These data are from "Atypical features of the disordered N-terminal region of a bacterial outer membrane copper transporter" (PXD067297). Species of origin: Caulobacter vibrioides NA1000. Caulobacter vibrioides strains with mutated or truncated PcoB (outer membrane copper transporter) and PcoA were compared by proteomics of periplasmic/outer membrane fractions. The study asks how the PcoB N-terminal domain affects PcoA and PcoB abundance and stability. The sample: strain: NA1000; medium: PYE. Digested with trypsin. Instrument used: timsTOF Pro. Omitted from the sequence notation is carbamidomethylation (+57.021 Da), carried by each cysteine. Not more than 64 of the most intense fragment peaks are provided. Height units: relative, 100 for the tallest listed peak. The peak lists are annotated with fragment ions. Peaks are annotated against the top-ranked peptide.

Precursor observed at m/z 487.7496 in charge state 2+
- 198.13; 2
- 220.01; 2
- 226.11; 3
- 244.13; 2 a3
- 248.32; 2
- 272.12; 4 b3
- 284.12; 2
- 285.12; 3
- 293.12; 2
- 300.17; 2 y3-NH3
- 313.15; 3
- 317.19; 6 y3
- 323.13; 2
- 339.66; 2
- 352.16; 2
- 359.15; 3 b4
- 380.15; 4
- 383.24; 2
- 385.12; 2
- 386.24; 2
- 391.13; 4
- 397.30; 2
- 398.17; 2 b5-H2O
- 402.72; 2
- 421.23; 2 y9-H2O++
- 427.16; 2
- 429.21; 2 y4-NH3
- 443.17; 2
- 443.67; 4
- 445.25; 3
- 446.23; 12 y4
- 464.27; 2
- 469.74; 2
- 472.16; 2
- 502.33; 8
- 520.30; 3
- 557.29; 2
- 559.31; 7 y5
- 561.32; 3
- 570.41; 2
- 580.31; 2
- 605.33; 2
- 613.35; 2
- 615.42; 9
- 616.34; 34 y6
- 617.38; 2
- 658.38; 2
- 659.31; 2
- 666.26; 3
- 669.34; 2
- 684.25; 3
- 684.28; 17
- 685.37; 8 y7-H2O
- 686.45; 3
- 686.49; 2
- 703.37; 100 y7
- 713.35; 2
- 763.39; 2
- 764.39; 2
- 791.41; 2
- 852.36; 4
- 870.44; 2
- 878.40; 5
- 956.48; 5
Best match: DGVSGLEAAR (99%)
Modified residues: none
Mass error: +1.8 ppm
Intensity explained: 56%
Cleavages seen: 5 of 9
Residues whose order the peaks leave open: D1-V3, A8-R10